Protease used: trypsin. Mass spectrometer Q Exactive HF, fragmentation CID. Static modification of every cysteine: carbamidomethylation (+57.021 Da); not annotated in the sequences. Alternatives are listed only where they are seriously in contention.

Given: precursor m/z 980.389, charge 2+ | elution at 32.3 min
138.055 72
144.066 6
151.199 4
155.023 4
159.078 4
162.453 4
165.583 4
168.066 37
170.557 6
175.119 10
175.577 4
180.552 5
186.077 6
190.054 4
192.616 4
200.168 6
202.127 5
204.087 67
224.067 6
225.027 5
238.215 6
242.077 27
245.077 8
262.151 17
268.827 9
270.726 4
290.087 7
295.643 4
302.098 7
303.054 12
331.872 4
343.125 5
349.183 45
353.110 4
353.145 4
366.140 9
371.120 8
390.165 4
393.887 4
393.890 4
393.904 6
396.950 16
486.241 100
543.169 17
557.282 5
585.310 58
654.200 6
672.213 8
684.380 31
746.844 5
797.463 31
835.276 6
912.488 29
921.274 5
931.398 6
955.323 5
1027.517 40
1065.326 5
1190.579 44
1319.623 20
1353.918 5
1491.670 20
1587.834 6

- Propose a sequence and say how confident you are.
  S[Phospho]GDEGDEYDDIVVHSSR
ID confidence: very high

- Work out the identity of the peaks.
  175.119 y1
262.151 y2
349.183 y3
486.241 y4
585.310 y5
684.380 y6
797.463 y7
912.488 y8
1027.517 y9
1190.579 y10
1319.623 y11
1491.670 y13
225.027 b2
242.077 b3-H3PO4
371.120 b4-H3PO4
543.169 b6-H3PO4
672.213 b7-H3PO4
835.276 b8-H3PO4
1065.326 b10-H3PO4
931.398 precursor-H3PO4++
245.077 internal DE
302.098 internal GDE

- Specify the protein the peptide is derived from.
  NF-kappa-B inhibitor beta (NFKBIB, Q15653), residues 319 to 335.

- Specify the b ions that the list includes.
  b2.

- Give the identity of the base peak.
  The m/z 486.241 peak is y4, meaning the last 4 residues (HSSR), charge 1+.